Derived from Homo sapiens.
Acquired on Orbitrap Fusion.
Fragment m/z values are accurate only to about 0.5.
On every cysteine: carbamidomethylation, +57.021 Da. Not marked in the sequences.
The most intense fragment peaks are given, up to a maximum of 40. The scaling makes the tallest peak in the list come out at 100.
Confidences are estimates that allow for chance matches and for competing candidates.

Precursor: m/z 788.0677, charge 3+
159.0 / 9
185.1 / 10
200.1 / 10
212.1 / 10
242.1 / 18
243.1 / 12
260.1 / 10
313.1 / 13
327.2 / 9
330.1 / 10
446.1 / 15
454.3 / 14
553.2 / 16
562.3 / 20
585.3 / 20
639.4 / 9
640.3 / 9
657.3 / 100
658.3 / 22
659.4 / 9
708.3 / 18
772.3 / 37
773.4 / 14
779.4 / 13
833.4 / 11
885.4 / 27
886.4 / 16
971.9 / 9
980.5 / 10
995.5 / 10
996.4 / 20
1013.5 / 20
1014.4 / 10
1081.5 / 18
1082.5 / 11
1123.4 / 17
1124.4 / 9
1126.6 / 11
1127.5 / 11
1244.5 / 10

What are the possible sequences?
NQK(+8)DDVAQTDLLQIDPNFGSK(+8)
Estimated confidence: very strong, 99%

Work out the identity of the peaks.
- y2, 242.1
- y4, 446.1
- y6, 657.3
- y7, 772.3
- y8, 885.4
- y9, 1013.5
- y10, 1126.6
- b6, 708.3
- b7, 779.4
- b8^2, 454.3
- b10, 1123.4
- b10^2, 562.3
- y9-H2O, 995.5
- y9-NH3, 996.4
- b10-H2O^2, 553.2
- a9, 980.5
- y6+i, 658.3
- y7+i, 773.4
- y8+i, 886.4
- y9+i, 1014.4
- b10+i, 1124.4

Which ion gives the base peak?
Identity of m/z 657.3: y6 - the last 6 residues (PNFGSK), charge 1+.

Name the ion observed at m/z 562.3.
The peak at m/z 562.3 is the ion b10^2, which here means the first 10 residues (NQKDDVAQTD), charge 2+.